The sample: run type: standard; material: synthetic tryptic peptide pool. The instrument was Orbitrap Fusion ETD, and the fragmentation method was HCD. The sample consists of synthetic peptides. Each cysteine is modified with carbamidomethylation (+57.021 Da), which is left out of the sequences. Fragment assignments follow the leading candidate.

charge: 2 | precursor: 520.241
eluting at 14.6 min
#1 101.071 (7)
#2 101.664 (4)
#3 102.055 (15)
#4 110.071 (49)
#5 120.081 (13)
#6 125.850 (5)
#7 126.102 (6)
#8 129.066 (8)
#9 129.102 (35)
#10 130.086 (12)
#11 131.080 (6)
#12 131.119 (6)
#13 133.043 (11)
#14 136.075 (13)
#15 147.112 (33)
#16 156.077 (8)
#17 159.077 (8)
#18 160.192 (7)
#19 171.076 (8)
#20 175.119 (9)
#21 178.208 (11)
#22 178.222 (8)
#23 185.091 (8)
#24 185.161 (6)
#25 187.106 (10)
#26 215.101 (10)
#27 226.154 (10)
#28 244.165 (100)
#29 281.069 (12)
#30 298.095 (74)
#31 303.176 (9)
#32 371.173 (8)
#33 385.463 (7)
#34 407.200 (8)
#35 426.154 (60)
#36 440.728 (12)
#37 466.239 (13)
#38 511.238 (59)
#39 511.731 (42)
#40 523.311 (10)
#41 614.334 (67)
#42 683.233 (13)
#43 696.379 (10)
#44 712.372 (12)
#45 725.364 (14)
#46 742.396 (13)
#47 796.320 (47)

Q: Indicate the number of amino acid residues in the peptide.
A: It contains 8 residues.

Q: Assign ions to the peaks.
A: 101.071: imm. Q, 110.071: imm. H, 129.102: y(1)-H2O, 130.086: y(1)-NH3, 133.043: a(1), 147.112: y(1), 226.154: y(2)-H2O, 244.165: y(2), 298.095: b(2), 371.173: int(PCI), 426.154: b(3), 511.238: precursor-H2O(2+), 511.731: precursor-NH3(2+), 614.334: y(5), 683.233: b(5), 725.364: y(6)-NH3, 742.396: y(6), 796.320: b(6)

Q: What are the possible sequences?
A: CHQPCIPK
Confidence: strong, 90%

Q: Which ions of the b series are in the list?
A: b2, b3, b5 and b6.